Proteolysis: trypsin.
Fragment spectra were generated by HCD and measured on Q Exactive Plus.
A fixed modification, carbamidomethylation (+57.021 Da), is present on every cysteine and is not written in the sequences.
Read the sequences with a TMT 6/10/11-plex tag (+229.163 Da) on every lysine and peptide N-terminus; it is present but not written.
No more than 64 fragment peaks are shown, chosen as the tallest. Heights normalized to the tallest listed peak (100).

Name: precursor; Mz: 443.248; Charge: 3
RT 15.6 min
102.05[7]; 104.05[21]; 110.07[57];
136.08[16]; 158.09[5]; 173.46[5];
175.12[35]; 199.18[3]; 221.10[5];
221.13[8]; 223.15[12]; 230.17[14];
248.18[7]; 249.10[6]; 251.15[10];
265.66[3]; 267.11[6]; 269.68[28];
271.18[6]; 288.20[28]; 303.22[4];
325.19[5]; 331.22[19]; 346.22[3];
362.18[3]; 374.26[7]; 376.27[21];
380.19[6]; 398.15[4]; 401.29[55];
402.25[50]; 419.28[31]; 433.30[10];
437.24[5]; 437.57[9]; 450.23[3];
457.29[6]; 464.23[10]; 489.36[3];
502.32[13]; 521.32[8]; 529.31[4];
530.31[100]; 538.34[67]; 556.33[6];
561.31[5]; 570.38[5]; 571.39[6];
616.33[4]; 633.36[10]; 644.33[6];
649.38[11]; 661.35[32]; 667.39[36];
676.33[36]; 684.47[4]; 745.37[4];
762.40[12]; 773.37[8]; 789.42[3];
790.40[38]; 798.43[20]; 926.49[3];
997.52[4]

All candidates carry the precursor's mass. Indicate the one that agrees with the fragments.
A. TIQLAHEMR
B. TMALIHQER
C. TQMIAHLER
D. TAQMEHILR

D, namely TAQMEHILR. Number of matched b and y ions: 3 for A, 3 for B, 3 for C and 15 for D.

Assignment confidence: 0.99
Peaks accounted for: b3 at 530.31, y4 at 538.34, H immonium at 110.07, y3 at 401.29, b2 at 402.25, b5 at 790.40, y5 at 667.39, y1 at 175.12, b4 at 661.35, y2 at 288.20, y4 2+ at 269.68, M immonium at 104.05, y6 at 798.43, b1 at 331.22, cleaved tag at 230.17, a3 at 502.32, a5 at 762.40, int(HI-CO) at 223.15, y5-H2O at 649.38, int(HI) at 251.15, a4 at 633.36, b6 2+ at 464.23, prec-NH3 3+ at 437.57, y4-NH3 at 521.32, b5-NH3 at 773.37, E immonium at 102.05, a2 at 374.26, int(EH-H2O) at 249.10, int(EH) at 267.11, y2-NH3 at 271.18, int(EHI) at 380.19, b4-NH3 at 644.33, y1-NH3 at 158.09, prec-H2O 3+ at 437.24, y5-H2O 2+ at 325.19, y8 at 997.52, a1 at 303.22, int(MEH) at 398.15, int(EHI-H2O) at 362.18, y7 at 926.49